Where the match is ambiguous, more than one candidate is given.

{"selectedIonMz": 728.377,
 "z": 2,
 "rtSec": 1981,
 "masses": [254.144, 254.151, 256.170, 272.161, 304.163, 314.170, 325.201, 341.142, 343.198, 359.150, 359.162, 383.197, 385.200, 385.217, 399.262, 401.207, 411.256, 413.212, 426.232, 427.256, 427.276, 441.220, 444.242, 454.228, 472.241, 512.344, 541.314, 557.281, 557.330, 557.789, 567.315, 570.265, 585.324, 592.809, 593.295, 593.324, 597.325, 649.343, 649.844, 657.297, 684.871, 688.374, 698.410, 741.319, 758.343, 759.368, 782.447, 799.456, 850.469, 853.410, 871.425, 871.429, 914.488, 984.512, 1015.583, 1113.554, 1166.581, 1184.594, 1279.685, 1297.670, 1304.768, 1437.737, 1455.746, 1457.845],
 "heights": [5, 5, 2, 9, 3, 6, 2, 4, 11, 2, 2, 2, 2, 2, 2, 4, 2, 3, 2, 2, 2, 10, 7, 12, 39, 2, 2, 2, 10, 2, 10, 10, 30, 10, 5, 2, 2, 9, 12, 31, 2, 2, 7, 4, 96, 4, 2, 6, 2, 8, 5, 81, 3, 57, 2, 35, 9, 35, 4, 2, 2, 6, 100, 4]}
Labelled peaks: y2 +ER at 304.163 | y3 +H at 441.220 | y4 +E at 570.265 | y5 +S at 657.297 | y6 +T at 758.343 | y7 +L at 871.425 | y8 +L at 984.512 | y9 +E at 1113.554 | y9^2 at 557.281 | y10 +A at 1184.594 | y11 +I at 1297.670 | y11^2 at 649.343 | b3 +SAI at 272.161 | b4 +A at 343.198 | b5 +E at 472.241 | b6 +L at 585.324 | b7 +L at 698.410 | b8 +T at 799.456 | y6-NH3 at 741.319 | y7-H2O at 853.410 | y10-H2O at 1166.581 | b3-H2O at 254.151 | b5-H2O at 454.228 | b6-H2O at 567.315 | a5 at 444.242 | a6 at 557.330 | precursor at 1455.746 | int(IAE) at 314.170 | int(IAEL) at 427.256 | y11^2 iso1 at 649.844
Call: SAIAELLTSEHER (99%)
Chemical formula: C61H102N18O23
Cleavages seen: 10 of 12
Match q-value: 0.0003
Measured neutral mass: 1454.739 Da
Peptide ends: one end was not made by the enzyme

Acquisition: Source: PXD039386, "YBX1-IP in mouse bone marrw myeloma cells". The origin of the sample is Mus musculus. Recorded for this sample: material: bone marrow myeloma cells; treatment: immunoprecipitation with anti-YBX1 antibody; extract: YBX1 immunoprecipitate, in-gel trypsin digest. Digestion enzyme: trypsin. The instrument in this experiment was Q Exactive HF; ions were fragmented by CID.